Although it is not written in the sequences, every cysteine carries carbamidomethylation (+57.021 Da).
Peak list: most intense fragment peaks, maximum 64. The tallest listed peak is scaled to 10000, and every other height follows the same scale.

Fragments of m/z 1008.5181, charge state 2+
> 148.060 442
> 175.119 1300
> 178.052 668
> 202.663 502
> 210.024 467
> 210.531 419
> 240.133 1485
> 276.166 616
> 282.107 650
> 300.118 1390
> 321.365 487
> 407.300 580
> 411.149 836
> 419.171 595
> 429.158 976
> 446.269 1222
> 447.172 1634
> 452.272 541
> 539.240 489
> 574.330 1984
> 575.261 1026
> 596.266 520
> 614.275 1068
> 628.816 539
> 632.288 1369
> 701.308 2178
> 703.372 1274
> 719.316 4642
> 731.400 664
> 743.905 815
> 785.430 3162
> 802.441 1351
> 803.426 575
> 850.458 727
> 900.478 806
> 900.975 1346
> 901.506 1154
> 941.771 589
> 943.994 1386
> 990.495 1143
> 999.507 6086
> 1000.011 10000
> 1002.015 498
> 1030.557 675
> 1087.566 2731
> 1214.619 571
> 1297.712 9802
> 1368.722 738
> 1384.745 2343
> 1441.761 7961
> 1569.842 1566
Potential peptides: {"ESTEKGSPLGEVVEQGITR": "more likely than not, 75%", "ESTEKGSPLGEVVEQGLTR": "less likely, 25%"}
Leucine and isoleucine cannot be told apart here.
Observed mass: 2015.022 Da
Interpreted peaks for the leading candidate:
175.12: y1
276.17: y2
446.27: y4
574.33: y5
703.37: y6
802.44: y7
901.51: y8
1030.56: y9
1087.57: y10
1297.71: y12
1384.75: y13
1441.76: y14
1569.84: y15
785.43: y15^2
900.48: y17^2
943.99: y18^2
447.17: b4
575.26: b5
632.29: b6
719.32: b7
300.12: b3-H2O
429.16: b4-H2O
614.28: b6-H2O
701.31: b7-H2O
999.51: p-H2O^2
1000.01: p-NH3^2
900.98: y17^2 13C

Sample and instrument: Species listed for the study: Homo sapiens and Mus musculus. The protein sample was treated with trypsin for digestion. Instrument of acquisition: Q Exactive.